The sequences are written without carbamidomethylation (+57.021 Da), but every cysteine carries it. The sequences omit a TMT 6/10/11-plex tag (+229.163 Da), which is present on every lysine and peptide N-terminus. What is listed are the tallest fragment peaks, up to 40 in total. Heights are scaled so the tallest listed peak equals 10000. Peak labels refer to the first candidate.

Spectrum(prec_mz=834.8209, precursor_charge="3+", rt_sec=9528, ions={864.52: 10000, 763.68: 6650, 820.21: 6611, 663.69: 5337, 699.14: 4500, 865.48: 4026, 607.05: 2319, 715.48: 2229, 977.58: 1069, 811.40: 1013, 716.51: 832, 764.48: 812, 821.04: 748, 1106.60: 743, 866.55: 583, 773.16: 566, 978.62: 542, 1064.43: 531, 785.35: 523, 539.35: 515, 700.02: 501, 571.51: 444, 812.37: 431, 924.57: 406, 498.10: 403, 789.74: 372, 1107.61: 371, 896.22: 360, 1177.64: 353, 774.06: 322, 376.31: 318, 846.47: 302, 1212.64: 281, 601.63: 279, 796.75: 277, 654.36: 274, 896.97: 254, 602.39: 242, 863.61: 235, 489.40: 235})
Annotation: 376.31 [y1]; 489.40 [y6(2+)]; 539.35 [y2]; 571.51 [b9(2+)]; 602.39 [b4]; 607.05 [b10(2+)]; 654.36 [y3]; 663.69 [b11(2+)]; 699.14 [b12(2+)]; 715.48 [b5]; 716.51 [b5 13C]; 763.68 [b13(2+)]; 811.40 [b14-18(2+) or b14-17(2+)]; 820.21 [b14(2+)]; 864.52 [y5]; 865.48 [y5 13C]; 977.58 [y6]; 978.62 [y6 13C]; 1106.60 [y7]; 1107.61 [y7 13C]; 1177.64 [y8]; 1212.64 [b10]
What it could be:
1. STIAIPSIEAIAELPLDYK (0.99)
Modifications: only the fixed ones | Elemental formula: C110[13C]8H194N22[15N]2O34 | Theoretical neutral mass: 2501.4398 Da | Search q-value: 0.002 | Source protein: 5'-nucleotidase domain-containing protein 1 (NT5DC1, Q5TFE4) | Protein positions: 406-424 | Organism: Homo sapiens | Termini: one end was not made by the enzyme | Order not shown by the fragments: S1-A4, P6-E9, P15-L16

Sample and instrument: The sample derives from Homo sapiens. Experimental condition: fraction: 17. The digestion used trypsin. Note that the data were acquired on Orbitrap Fusion Lumos with CID fragmentation. Fragments were measured at unit resolution, so match them within 0.5 m/z.